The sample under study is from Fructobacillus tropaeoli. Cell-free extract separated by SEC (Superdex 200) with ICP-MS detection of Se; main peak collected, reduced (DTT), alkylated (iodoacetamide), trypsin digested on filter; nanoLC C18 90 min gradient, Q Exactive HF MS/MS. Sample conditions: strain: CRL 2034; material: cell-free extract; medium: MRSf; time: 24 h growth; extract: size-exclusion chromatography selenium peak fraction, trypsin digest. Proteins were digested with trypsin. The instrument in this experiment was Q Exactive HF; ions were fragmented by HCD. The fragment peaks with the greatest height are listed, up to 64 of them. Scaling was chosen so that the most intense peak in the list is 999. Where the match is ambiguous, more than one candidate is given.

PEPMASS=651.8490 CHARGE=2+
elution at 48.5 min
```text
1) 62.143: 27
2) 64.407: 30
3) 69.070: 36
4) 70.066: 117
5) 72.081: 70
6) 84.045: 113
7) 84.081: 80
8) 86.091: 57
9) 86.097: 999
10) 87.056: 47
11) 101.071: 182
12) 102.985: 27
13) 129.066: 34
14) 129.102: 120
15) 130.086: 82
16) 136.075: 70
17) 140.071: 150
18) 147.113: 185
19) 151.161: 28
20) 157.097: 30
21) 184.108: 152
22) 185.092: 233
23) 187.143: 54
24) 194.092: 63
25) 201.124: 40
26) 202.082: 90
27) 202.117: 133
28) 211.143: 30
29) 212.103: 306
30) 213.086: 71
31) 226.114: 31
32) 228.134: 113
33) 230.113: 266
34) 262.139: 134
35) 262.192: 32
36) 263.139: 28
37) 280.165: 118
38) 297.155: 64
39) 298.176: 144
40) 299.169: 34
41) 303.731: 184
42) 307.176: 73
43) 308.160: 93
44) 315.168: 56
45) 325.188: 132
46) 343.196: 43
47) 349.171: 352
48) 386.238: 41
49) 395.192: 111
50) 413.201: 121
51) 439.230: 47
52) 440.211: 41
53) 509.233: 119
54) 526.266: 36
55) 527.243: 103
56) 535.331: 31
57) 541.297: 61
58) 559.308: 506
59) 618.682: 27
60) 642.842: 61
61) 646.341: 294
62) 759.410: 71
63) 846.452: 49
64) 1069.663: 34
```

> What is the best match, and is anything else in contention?
1. QTINSLSPLSDK 99%

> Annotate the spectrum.
147.113 is y1 +K | 262.139 is y2 +D | 349.171 is y3 +S | 559.308 is y5 +PL | 646.341 is y6 +S | 759.410 is y7 +L | 846.452 is y8 +S | 230.113 is b2 +QT | 343.196 is b3 +I | 129.102 is y1-H2O | 130.086 is y1-NH3 | 541.297 is y5-H2O | 212.103 is b2-H2O | 213.086 is b2-NH3 | 325.188 is b3-H2O | 439.230 is b4-H2O | 440.211 is b4-NH3 | 526.266 is b5-H2O | 527.243 is b5-NH3 | 101.071 is a1 | 202.117 is a2 | 642.842 is prec-H2O++ | 157.097 is int SP-CO | 185.092 is int SP | 201.124 is int SL | 202.082 is int NS | 211.143 is int PL | 228.134 is int IN | 280.165 is int LSP-H2O | 297.155 is int INS-H2O | 298.176 is int LSP | 315.168 is int INS | 413.201 is int PLSD | 70.066 is imm(P) | 84.045 is imm(Q-NH3) | 84.081 is imm(K-NH3) | 86.097 is imm(L/I) | 87.056 is imm(N)

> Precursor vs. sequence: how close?
We calculate m/z 651.8486, so the error is +0.6 ppm.

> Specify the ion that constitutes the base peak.
What appears at m/z 86.097 is imm(L/I), namely the immonium ion of leucine or isoleucine.

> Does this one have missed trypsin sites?
Zero missed sites.